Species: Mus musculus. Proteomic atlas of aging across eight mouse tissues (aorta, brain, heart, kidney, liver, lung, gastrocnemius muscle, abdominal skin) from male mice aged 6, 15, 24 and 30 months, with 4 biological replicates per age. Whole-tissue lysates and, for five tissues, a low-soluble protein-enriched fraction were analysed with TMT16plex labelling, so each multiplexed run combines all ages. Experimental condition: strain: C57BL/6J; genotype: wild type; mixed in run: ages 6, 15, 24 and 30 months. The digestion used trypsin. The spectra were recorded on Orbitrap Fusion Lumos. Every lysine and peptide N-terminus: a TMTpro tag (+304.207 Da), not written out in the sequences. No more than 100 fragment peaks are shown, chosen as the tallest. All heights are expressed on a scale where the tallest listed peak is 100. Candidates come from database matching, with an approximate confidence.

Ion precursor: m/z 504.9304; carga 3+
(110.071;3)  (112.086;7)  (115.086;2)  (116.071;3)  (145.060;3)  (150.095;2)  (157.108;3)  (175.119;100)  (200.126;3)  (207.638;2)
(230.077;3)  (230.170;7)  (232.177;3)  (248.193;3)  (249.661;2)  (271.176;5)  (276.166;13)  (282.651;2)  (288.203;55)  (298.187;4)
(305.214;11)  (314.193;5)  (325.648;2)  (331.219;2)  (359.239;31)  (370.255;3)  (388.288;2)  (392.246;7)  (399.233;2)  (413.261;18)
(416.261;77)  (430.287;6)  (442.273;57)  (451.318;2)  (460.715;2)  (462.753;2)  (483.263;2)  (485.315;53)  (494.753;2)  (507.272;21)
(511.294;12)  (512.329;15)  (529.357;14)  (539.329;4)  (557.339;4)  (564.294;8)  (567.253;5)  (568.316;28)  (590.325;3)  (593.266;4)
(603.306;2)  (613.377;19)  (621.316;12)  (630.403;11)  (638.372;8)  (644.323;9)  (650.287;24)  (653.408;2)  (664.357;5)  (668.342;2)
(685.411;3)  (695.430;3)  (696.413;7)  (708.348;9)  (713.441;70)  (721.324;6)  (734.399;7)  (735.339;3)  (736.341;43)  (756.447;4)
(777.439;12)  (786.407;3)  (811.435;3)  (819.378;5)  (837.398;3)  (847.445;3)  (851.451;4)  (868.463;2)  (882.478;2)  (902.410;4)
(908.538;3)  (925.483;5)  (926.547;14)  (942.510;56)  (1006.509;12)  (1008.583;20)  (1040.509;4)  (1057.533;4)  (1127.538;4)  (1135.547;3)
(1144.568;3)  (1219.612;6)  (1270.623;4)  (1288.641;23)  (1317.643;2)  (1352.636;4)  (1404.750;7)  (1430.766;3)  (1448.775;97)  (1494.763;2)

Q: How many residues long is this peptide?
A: The peptide has 11 residues.

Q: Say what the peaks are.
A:
175.119 → y1+
331.219 → y2+
430.287 → y3+
529.357 → y4+
630.403 → y5+
777.439 → y6+
1006.509 → y9+
392.246 → b1+
507.272 → b2+
564.294 → b3+
621.316 → b4+
736.341 → b5+
157.108 → y1-H2O+
314.193 → y2-NH3+
413.261 → y3-NH3+
512.329 → y4-NH3+
613.377 → y5-NH3+
713.441 → y6-CH4SO+
942.510 → y9-CH4SO+
494.753 → y9-H2O++
1057.533 → y10-CH4SO+
603.306 → b4-H2O+
819.378 → b6-CH4SO+
708.348 → a5+
230.077 → int. DGG
112.086 → immonium R-NH3
305.214 → whole tag

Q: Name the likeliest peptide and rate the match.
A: SDGGDM[Oxidation]TVVRR - confident, 99%